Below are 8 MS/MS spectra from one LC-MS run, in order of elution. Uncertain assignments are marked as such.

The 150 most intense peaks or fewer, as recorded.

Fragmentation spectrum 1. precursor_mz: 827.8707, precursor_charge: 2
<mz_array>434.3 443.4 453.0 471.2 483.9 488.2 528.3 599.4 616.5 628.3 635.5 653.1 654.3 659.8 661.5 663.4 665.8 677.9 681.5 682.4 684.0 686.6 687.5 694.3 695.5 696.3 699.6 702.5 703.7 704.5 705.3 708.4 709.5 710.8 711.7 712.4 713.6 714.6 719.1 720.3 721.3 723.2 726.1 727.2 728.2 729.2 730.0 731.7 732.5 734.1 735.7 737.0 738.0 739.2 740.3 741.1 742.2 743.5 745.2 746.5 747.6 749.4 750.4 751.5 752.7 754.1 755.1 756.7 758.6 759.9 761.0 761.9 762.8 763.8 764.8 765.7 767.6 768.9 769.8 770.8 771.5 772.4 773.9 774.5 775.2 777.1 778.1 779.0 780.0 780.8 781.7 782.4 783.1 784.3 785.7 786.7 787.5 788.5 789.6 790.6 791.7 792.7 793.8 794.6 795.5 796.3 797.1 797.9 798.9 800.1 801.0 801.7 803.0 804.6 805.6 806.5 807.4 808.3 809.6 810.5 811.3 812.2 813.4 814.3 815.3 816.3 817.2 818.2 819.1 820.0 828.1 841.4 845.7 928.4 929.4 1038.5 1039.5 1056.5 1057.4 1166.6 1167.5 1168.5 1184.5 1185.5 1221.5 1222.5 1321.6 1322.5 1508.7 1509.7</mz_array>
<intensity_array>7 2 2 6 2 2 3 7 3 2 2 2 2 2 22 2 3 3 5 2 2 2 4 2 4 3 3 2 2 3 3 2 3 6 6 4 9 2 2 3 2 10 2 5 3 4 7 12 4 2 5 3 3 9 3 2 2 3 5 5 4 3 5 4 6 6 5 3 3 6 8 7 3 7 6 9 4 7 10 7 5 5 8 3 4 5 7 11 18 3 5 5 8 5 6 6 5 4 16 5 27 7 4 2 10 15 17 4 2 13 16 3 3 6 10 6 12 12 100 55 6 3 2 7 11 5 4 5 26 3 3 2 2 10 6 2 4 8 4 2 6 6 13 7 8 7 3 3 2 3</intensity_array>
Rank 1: FSVHQQSEM(+31.99)DTSVK [very likely, 90%]
Modified residues: dioxidation on M9 | Error: -2.2 ppm | Organism: Homo sapiens | Residues whose order the peaks leave open: F1-V3, M9-D10, S12-V13
Peak annotations:
- 434.3: y4+
- 712.4: y6+
- 841.4: y7+
- 928.4: y8+
- 1056.5: y9+
- 1184.5: y10+
- 1321.6: y11+
- 661.5: y11++
- 471.2: b4+
- 599.4: b5+
- 814.3: b7+
- 1221.5: b10+
- 1322.5: b11+
- 1508.7: b13+
- 1038.5: y9-H2O+
- 796.3: b7-H2O+
- 819.1: prec-H2O++
- 929.4: y8+ iso1
- 1057.4: y9+ iso1
- 1185.5: y10+ iso1
- 1222.5: b10+ iso1
- 1509.7: b13+ iso1

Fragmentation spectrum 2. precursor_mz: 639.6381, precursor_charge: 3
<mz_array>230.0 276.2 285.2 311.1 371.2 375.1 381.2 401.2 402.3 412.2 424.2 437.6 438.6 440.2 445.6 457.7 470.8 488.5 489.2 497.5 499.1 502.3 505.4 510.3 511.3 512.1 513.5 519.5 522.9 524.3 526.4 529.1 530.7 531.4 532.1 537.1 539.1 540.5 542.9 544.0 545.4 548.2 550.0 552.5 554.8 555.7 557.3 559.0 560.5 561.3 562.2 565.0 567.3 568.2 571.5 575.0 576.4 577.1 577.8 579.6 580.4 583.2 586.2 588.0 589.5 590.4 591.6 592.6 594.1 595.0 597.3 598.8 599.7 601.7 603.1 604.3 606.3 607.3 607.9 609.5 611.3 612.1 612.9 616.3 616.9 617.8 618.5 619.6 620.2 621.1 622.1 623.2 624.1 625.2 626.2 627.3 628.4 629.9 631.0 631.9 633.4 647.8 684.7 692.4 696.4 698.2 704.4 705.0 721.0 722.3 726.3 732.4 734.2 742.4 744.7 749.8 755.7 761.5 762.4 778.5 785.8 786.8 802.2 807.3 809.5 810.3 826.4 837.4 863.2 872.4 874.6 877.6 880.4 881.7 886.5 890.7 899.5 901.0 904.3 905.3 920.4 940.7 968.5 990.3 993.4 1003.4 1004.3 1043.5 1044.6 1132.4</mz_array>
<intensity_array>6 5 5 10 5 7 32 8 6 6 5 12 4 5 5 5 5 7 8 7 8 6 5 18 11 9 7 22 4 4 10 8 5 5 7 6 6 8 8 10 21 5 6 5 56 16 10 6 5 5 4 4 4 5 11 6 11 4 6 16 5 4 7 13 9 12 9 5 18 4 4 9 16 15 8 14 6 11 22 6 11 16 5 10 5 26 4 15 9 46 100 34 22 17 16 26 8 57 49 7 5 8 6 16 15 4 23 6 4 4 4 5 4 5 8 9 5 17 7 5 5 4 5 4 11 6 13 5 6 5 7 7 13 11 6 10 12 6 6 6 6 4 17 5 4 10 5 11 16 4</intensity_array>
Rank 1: HEM(+31.99)PPHIYAIADTAYR [very likely, 85%]; none of these [long shot, 15%]
Modified residues: dioxidation on M3 | Error: +2.0 ppm | Organism: Homo sapiens | Residues whose order the peaks leave open: E2-M3, P4-H6, A11-D12, T13-R16
Peak annotations:
- 510.3: y4+
- 696.4: y6+
- 809.5: y7+
- 880.4: y8+
- 1043.5: y9+
- 744.7: y13++
- 890.7: y15++
- 594.1: y15+++
- 381.2: b6++
- 519.5: b8++
- 554.8: b9++
- 611.3: b10++
- 704.4: b12++

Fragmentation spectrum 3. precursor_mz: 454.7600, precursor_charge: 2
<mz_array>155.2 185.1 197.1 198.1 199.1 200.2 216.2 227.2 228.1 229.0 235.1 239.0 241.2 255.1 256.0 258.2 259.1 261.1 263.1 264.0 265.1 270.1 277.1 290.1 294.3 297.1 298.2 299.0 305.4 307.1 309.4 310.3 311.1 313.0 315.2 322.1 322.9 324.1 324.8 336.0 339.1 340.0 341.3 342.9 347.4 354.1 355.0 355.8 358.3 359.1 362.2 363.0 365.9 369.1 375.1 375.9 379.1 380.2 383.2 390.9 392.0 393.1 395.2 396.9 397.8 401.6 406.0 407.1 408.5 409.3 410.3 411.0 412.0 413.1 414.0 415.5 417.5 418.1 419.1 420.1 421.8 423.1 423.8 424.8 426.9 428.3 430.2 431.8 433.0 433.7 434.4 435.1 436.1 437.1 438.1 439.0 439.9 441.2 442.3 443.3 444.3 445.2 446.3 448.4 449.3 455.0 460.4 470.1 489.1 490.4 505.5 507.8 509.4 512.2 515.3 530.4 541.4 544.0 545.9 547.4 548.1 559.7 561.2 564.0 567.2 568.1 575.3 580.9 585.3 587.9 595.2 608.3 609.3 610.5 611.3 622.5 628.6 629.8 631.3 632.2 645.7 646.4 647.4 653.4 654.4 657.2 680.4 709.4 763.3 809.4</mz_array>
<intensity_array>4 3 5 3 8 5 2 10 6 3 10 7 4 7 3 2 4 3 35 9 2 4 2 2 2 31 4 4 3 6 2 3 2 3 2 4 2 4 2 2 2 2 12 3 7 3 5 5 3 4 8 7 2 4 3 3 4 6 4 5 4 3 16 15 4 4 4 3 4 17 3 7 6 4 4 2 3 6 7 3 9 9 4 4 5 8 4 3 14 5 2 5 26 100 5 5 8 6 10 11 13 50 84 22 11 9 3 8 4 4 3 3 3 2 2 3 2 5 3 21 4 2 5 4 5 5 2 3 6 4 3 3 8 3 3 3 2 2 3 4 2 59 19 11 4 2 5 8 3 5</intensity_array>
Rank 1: VM(+31.99)VSISLK [very likely, 90%]
Modified residues: dioxidation on M2 | Error: +0.7 ppm | Organism: Homo sapiens | Residues whose order the peaks leave open: V1-M2, I5-K8
Peak annotations:
- 460.4: y4+
- 547.4: y5+
- 646.4: y6+
- 263.1: b2+
- 362.2: b3+
- 442.3: y4-H2O+
- 443.3: y4-NH3+
- 235.1: a2+
- 647.4: y6+ iso1

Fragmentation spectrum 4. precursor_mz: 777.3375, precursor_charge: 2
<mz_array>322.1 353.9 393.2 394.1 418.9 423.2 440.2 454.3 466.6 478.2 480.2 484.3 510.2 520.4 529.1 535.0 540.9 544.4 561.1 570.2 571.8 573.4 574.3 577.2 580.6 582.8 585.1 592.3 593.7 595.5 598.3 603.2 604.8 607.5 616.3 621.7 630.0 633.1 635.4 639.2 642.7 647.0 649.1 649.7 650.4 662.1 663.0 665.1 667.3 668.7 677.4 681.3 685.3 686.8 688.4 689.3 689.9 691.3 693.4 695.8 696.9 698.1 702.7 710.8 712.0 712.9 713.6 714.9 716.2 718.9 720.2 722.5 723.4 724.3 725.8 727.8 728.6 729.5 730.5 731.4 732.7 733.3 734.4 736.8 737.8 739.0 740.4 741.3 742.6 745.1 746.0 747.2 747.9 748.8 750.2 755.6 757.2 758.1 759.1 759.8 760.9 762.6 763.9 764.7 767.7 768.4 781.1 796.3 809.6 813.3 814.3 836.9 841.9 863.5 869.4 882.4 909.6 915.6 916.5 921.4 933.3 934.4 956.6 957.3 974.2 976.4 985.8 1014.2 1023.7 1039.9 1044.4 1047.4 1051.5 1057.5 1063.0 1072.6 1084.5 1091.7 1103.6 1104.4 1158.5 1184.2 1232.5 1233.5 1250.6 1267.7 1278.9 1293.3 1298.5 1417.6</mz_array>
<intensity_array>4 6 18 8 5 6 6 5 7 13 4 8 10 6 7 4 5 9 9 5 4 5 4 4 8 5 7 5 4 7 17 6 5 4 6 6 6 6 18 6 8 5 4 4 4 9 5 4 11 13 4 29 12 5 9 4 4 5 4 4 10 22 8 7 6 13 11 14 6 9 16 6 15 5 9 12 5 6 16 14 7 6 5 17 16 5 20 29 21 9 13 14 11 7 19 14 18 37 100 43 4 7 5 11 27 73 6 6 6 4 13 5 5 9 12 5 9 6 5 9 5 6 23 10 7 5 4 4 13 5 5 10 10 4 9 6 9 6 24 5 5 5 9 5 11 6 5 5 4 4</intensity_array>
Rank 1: SAYEFSETESM(+31.99)LK [very likely, 85%]; none of these [long shot, 15%]
Modified residues: dioxidation on M11 | Error: +0.1 ppm | Organism: Homo sapiens | Residues whose order the peaks leave open: S1-Y3, S10-K13
Peak annotations:
- 510.2: y4+
- 740.4: y6+
- 869.4: y7+
- 956.6: y8+
- 1103.6: y9+
- 1232.5: y10+
- 598.3: b5+
- 685.3: b6+
- 814.3: b7+
- 915.6: b8+
- 1044.4: b9+
- 723.4: y6-NH3+
- 667.3: b6-H2O+
- 570.2: a5+
- 768.4: prec-H2O++
- 724.3: y6-NH3+ iso1
- 1104.4: y9+ iso1
- 1233.5: y10+ iso1

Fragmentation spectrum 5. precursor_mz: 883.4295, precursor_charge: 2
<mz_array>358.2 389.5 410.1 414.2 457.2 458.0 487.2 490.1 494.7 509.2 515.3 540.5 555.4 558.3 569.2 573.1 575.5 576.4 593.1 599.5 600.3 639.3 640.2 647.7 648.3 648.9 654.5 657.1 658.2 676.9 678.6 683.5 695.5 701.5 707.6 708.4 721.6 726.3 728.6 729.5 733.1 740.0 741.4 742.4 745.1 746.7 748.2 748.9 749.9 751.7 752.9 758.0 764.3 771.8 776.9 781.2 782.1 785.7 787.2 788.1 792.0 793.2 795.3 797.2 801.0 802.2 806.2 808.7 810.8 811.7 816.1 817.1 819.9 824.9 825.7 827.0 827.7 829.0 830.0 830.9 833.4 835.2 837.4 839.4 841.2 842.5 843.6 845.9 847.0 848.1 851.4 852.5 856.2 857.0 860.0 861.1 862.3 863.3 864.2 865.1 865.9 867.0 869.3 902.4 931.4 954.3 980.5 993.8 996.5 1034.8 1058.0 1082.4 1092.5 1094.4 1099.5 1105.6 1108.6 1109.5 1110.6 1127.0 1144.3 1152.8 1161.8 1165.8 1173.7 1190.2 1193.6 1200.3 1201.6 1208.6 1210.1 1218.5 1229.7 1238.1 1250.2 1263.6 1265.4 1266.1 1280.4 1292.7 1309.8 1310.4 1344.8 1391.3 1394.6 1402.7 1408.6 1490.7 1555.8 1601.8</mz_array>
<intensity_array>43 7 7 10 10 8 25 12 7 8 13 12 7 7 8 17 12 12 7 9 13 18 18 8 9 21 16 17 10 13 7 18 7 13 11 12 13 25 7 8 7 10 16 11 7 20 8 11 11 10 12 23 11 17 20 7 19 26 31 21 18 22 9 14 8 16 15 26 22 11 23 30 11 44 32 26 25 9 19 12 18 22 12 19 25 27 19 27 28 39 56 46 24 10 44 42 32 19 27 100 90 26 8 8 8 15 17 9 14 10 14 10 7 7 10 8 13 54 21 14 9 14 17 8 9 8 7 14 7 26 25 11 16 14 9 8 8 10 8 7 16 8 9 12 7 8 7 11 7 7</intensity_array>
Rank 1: EEVVTVETW(+31.99)QEGSLK [long shot, 35%]; none of these [likely, 65%]
Peak annotations:
- 980.5: y8+
- 1109.5: y9+
- 555.4: y9++
- 1208.6: y10+
- 1309.8: y11+
- 1408.6: y12+
- 358.2: b3+
- 457.2: b4+
- 558.3: b5+
- 1105.6: b9+
- 1092.5: y9-NH3+
- 1292.7: y11-NH3+
- 639.3: b6-H2O+
- 1601.8: b14-H2O+
- 1110.6: y9+ iso1

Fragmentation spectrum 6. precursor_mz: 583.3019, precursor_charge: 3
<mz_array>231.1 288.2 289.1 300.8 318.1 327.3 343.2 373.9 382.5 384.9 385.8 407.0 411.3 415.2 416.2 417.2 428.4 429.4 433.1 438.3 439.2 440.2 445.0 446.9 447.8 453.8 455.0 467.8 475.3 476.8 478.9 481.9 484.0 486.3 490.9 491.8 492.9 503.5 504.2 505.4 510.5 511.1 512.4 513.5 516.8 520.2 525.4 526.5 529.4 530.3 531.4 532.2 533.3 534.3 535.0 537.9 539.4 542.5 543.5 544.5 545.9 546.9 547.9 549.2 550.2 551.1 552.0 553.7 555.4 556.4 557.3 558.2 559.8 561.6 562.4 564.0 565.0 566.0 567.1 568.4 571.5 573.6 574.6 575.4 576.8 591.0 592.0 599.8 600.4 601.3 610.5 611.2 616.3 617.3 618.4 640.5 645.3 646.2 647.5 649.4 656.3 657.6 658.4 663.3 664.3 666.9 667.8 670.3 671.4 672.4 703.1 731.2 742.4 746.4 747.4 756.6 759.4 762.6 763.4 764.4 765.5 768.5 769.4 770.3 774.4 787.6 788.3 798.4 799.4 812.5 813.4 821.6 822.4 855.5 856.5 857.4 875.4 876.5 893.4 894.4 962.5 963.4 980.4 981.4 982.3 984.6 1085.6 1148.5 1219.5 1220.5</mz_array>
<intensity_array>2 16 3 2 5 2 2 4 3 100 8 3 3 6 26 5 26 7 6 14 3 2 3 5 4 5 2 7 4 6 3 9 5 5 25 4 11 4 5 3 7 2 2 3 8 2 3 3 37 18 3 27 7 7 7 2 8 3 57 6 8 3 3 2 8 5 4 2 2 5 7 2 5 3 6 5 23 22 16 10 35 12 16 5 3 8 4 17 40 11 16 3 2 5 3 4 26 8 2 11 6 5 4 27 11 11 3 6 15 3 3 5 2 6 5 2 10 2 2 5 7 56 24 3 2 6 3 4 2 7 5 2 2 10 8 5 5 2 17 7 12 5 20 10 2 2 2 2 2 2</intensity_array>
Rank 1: EASM(+31.99)VITESPAALQLR [likely, 80%]; none of these [long shot, 20%]
Peak annotations:
- 288.2: y2+
- 416.2: y3+
- 529.4: y4+
- 600.4: y5+
- 671.4: y6+
- 768.5: y7+
- 384.9: y7++
- 855.5: y8+
- 428.4: y8++
- 984.6: y9+
- 492.9: y9++
- 1085.6: y10+
- 543.5: y10++
- 599.8: y11++
- 649.4: y12++
- 550.2: b5+
- 663.3: b6+
- 764.4: b7+
- 893.4: b8+
- 980.4: b9+
- 490.9: b9++
- 1148.5: b11+
- 1219.5: b12+
- 610.5: b12++
- 666.9: b13++
- 591.0: y11-H2O++
- 433.1: b4-H2O+
- 532.2: b5-H2O+
- 645.3: b6-H2O+
- 746.4: b7-H2O+
- 438.3: b8-H2O++
- 481.9: b9-H2O++
- 417.2: y3+ iso1
- 533.3: b5-H2O+ iso1
- 601.3: y5+ iso1
- 646.2: b6-H2O+ iso1
- 664.3: b6+ iso1
- 672.4: y6+ iso1
- 769.4: y7+ iso1
- 894.4: b8+ iso1
- 981.4: b9+ iso1
- 1220.5: b12+ iso1

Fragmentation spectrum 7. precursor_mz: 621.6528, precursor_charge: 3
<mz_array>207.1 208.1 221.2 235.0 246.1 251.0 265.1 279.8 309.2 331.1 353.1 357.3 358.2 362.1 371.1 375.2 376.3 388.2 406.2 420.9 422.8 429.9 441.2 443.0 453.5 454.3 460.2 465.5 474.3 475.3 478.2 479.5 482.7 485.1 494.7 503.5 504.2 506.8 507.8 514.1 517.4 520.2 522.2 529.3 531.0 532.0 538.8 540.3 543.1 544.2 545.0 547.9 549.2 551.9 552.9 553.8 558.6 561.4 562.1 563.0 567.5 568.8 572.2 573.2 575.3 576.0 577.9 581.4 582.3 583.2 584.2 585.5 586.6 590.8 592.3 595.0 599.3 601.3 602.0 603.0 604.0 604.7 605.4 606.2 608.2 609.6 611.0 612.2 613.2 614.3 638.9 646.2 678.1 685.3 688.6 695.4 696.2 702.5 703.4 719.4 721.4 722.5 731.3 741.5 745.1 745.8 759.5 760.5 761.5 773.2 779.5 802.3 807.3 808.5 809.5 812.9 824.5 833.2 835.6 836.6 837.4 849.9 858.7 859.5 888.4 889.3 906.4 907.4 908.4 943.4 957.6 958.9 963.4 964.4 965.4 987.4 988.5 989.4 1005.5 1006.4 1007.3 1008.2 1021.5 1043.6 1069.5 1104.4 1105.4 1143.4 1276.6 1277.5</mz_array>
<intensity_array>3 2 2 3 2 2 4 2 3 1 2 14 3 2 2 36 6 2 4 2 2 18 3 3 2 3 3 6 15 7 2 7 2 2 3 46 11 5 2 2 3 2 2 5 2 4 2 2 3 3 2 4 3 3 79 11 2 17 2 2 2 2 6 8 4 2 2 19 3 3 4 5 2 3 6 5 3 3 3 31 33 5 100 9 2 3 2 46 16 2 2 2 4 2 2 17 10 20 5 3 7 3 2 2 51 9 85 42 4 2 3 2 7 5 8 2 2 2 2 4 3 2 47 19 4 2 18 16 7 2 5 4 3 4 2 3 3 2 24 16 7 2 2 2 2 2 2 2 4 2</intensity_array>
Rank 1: M(+31.99)SINAEEVVVGDLVEVK [very likely, 90%]
Modified residues: dioxidation on M1 | Error: +1.2 ppm | Organism: Homo sapiens | Residues whose order the peaks leave open: M1-V8, V16-K17
Peak annotations:
- 375.2: y3+
- 474.3: y4+
- 702.5: y6+
- 759.5: y7+
- 858.7: y8+
- 429.9: y8++
- 957.6: y9+
- 906.4: b8+
- 1005.5: b9+
- 503.5: b9++
- 552.9: b10++
- 581.4: b11++
- 1276.6: b12+
- 695.4: b13++
- 745.1: b14++
- 809.5: b15++
- 357.3: y3-H2O+
- 460.2: b4-H2O+
- 888.4: b8-H2O+
- 376.3: y3+ iso1
- 703.4: y6+ iso1
- 760.5: y7+ iso1
- 859.5: y8+ iso1
- 889.3: b8-H2O+ iso1
- 1006.4: b9+ iso1
- 1277.5: b12+ iso1

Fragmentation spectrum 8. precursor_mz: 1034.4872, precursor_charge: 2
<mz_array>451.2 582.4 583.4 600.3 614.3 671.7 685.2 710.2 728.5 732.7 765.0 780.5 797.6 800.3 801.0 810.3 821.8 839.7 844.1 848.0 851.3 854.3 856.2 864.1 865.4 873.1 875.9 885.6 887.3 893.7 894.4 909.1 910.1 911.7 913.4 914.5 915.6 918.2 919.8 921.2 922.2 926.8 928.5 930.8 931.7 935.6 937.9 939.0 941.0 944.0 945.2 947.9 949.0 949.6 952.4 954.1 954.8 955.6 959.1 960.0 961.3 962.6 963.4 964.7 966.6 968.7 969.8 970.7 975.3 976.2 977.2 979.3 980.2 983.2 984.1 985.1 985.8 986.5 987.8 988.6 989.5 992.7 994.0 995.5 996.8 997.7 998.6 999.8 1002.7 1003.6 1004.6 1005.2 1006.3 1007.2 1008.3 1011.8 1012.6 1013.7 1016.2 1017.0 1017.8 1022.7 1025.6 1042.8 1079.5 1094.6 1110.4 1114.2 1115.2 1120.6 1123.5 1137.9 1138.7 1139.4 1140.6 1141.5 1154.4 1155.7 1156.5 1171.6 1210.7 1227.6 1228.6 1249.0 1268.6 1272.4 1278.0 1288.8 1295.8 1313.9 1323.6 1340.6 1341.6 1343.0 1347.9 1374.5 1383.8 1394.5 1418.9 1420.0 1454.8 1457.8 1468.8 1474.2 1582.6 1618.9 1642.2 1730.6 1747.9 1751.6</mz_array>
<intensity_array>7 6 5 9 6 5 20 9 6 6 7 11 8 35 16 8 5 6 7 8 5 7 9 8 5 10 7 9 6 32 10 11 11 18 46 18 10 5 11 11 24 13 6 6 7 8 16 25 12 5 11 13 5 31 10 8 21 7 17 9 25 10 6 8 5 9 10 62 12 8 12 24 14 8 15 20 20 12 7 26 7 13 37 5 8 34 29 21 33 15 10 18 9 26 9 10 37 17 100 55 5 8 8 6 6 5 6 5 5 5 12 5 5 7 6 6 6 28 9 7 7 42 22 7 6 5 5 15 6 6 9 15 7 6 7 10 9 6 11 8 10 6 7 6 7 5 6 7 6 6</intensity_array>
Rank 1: NLDQEQLSQVLDAM(+31.99)FER [very likely, 85%]; none of these [long shot, 15%]
Modified residues: dioxidation on M14 | Error: +0.9 ppm | Organism: Homo sapiens | Residues whose order the peaks leave open: N1-L2, D3-E5, F15-R17
Peak annotations:
- 451.2: y3+
- 614.3: y4+
- 685.2: y5+
- 800.3: y6+
- 913.4: y7+
- 1012.6: y8+
- 1227.6: y10+
- 1340.6: y11+
- 1468.8: y12+
- 921.2: y15++
- 600.3: b5+
- 728.5: b6+
- 928.5: b8+
- 1155.7: b10+
- 1268.6: b11+
- 1383.8: b12+
- 1454.8: b13+
- 995.5: y8-NH3+
- 1123.5: y9-NH3+
- 1323.6: y11-NH3+
- 914.5: y7+ iso1
- 1013.7: y8+ iso1
- 1156.5: b10+ iso1
- 1228.6: y10+ iso1
- 1341.6: y11+ iso1

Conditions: Proteins were proteolysed with trypsin. MS2 spectra: CID, acquired on Orbitrap Fusion Lumos. MS2 resolution: low (0.5 m/z tolerance).